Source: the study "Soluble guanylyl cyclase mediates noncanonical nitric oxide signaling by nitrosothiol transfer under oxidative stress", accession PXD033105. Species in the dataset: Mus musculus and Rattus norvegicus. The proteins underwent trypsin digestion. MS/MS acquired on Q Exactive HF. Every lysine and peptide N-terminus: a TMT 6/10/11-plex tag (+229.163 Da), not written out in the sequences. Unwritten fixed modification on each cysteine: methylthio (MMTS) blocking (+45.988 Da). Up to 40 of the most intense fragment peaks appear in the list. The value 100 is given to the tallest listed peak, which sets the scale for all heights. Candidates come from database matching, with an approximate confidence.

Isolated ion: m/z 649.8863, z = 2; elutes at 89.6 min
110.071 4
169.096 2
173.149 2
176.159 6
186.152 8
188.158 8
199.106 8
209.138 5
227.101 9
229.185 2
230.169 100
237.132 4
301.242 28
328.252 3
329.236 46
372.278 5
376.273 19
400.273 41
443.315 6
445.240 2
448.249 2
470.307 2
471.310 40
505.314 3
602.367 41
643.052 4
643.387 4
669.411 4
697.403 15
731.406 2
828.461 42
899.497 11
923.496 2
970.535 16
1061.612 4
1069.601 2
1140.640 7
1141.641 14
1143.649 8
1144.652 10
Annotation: 376.273 [y1]; 505.314 [y2]; 602.367 [y3]; 731.406 [y4]; 828.461 [y5]; 899.497 [y6]; 970.535 [y7]; 329.236 [b1]; 400.273 [b2]; 471.310 [b3]; 697.403 [b5]; 923.496 [b7]; 301.242 [a1]; 372.278 [a2]; 443.315 [a3]; 669.411 [a5]; 169.096 [int(AP)]; 199.106 [int(PE-CO)]; 227.101 [int(PE)]; 230.169 [whole tag]
Proposed sequence: VAAPEPEK
Confidence: 0.99
Not ruled out: none in contention
Mods: only the fixed ones | Formula: C53[13C]8H101N11[15N]2O17 | Share of listed intensity explained: 82% | Cleavages seen: 7 of 7 | Residues whose order the peaks leave open: none